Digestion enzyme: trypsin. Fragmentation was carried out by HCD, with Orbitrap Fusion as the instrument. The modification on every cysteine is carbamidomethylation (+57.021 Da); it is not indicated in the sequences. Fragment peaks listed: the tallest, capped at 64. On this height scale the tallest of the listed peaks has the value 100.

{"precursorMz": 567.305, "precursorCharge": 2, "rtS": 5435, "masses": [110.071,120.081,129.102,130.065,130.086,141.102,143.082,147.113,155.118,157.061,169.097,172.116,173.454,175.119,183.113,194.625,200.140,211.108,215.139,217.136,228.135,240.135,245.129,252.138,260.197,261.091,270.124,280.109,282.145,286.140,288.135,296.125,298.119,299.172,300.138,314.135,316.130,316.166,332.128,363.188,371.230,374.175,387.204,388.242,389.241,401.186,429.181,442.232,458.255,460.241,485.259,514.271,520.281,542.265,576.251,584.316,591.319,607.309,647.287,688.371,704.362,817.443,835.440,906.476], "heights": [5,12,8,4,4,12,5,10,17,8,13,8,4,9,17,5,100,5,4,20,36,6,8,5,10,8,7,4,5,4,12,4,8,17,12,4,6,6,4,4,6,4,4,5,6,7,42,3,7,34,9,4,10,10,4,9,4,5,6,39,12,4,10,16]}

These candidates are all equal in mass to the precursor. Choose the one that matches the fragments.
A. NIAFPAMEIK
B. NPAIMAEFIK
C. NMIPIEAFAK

A - NIAFPAMEIK.

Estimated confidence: confident
Identified fragments:
120.081  immonium F
129.102  y1-H2O
130.086  y1-NH3
141.102  int PA-CO
147.113  y1
169.097  int PA
200.140  a2
211.108  b2-NH3
228.135  b2
245.129  int FP
260.197  y2
261.091  int ME
282.145  b3-NH3
299.172  b3
300.138  int PAM
316.166  int AFP
332.128  int AME
371.230  y3-H2O
374.175  int MEI
387.204  int AFPA
389.241  y3
429.181  int PAME
520.281  y4
542.265  int PAMEI
591.319  y5
688.371  y6
835.440  y7
906.476  y8
Apparently also in the isolation window: EWLPFPSEK [z=2] - b2 316.130, y3 363.188, y4 460.241, y5 607.309, y6 704.362, y7 817.443